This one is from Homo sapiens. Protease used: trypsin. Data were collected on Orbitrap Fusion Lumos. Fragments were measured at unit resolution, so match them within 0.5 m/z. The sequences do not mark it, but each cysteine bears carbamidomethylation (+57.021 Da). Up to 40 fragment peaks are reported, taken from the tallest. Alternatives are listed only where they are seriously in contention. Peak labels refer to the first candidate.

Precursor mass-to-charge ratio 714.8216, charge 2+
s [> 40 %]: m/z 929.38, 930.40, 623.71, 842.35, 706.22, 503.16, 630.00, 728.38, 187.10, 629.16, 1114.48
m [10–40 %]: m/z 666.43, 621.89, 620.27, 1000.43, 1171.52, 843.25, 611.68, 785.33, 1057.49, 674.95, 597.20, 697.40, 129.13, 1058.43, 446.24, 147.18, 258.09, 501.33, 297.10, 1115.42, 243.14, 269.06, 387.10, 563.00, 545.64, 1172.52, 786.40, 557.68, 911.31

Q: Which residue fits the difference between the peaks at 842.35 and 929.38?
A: The residue matching the gap of 87.03 is serine (S), residue mass 87.03.

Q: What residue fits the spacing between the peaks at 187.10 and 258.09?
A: Spacing 70.99 -> alanine (A), residue mass 71.04.

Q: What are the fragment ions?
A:
147.18: y1
446.24: y4
503.16: y5
728.38: y7
785.33: y8
842.35: y9
929.38: y10
1000.43: y11
1057.49: y12
1114.48: y13
557.68: y13^2+
1171.52: y14
621.89: y15^2+
187.10: b2
258.09: b3
129.13: y1-H2O
911.31: y10-H2O
297.10: b4-H2O
706.22: precursor-H2O^2+
786.40: y8 isotope
843.25: y9 isotope
930.40: y10 isotope
1058.43: y12 isotope
1115.42: y13 isotope
1172.52: y14 isotope

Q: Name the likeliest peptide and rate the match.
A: GEAGGGASGGPQGPSDK
Certainty: 0.99

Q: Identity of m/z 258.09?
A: The m/z 258.09 peak is b3, meaning the first 3 residues (GEA), charge 1+.